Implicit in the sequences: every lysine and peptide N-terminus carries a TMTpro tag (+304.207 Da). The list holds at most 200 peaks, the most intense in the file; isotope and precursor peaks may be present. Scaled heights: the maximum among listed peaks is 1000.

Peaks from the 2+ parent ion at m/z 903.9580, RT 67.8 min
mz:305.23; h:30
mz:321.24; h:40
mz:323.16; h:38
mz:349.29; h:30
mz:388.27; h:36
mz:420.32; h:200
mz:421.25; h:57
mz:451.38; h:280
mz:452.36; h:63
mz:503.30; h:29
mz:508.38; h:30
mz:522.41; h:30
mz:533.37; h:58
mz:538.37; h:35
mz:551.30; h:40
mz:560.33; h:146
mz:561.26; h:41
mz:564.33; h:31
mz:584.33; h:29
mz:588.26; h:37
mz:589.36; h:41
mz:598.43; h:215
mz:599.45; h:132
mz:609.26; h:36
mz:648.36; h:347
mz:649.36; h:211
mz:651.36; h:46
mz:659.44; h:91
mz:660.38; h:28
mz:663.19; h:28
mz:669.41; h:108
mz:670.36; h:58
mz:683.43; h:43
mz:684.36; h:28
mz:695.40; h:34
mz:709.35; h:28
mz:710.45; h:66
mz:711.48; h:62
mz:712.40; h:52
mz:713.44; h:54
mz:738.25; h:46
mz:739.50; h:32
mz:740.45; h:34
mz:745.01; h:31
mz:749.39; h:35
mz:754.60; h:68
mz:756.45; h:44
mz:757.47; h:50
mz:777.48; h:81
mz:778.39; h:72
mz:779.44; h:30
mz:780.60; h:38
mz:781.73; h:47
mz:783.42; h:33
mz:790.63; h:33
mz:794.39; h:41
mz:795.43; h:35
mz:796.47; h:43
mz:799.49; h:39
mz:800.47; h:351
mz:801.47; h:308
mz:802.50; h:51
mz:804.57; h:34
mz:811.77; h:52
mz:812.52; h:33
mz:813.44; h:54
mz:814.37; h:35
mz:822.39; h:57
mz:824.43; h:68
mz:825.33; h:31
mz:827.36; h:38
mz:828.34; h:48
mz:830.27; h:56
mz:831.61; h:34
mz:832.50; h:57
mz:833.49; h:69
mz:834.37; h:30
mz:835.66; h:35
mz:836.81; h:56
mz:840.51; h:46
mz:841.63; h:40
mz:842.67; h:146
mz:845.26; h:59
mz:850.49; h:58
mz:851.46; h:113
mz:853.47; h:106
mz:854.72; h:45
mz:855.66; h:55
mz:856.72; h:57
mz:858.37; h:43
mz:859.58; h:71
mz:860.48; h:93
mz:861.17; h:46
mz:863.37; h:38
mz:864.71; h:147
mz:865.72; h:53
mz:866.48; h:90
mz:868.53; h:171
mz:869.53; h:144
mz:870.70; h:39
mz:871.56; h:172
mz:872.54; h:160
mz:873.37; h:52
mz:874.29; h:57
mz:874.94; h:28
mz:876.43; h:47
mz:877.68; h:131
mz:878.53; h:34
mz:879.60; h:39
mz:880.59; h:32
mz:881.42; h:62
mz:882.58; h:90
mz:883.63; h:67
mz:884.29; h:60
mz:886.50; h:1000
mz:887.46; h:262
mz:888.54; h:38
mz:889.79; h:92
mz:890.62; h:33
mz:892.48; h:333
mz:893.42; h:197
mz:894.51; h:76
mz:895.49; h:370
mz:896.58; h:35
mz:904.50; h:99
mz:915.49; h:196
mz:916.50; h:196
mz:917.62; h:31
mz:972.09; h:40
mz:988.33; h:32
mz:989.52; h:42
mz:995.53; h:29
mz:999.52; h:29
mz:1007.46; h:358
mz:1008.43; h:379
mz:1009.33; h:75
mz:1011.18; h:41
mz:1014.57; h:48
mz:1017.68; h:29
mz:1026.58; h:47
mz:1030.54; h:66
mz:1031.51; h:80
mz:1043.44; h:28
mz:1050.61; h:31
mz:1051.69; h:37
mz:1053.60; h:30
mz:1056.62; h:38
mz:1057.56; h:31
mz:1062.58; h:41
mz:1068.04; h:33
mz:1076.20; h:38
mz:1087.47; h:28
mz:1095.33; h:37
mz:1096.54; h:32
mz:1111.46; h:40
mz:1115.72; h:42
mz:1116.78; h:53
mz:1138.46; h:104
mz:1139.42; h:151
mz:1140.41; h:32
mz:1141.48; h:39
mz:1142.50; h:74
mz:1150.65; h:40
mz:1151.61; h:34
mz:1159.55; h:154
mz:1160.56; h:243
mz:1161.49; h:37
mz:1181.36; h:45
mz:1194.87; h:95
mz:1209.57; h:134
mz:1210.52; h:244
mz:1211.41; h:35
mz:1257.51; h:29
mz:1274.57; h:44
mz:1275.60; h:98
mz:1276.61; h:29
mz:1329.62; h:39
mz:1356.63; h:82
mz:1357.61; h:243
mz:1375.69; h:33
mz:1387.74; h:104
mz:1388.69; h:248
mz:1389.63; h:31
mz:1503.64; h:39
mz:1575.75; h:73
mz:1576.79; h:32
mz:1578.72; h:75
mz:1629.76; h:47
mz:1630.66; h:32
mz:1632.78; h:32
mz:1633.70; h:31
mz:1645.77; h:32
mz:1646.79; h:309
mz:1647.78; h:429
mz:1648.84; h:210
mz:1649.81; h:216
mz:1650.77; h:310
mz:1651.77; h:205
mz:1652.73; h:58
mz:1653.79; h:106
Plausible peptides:
* DLDEDDMAFK | 99%
Chemical formula: C66[13C]14H125N13[15N]4O27S
Calculated monoisotopic mass: 1805.9003 Da
Precursor error: +0.7 ppm
Bond coverage: 9 of 9
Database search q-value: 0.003
Observed mass: 1805.901 Da
Order not fixed by the main ion series: none
Fragment matches: 420.32 b1, 421.25 b1 isotope, 451.38 y1, 452.36 y1 isotope, 533.37 b2, 598.43 y2, 648.36 b3, 669.41 y3, 670.36 y3 isotope, 749.39 a4, 777.48 b4, 783.42 y4-NH3, 800.47 y4, 892.48 b5, 893.42 b5 isotope, 915.49 y5, 989.52 b6-H2O, 1007.46 b6, 1030.54 y6, 1138.46 b7, 1159.55 y7, 1209.57 b8, 1274.57 y8, 1356.63 b9, 1387.74 y9

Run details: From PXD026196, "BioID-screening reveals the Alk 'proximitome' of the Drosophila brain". Sample organism: Drosophila melanogaster. Conditions of this sample: material: larval brain; extract: streptavidin pull-down of biotinylated proteins. Digestion was done with trypsin. Instrument = Orbitrap Fusion Lumos; fragmentation = CID. Fragments were measured at unit resolution, so match them within 0.5 m/z.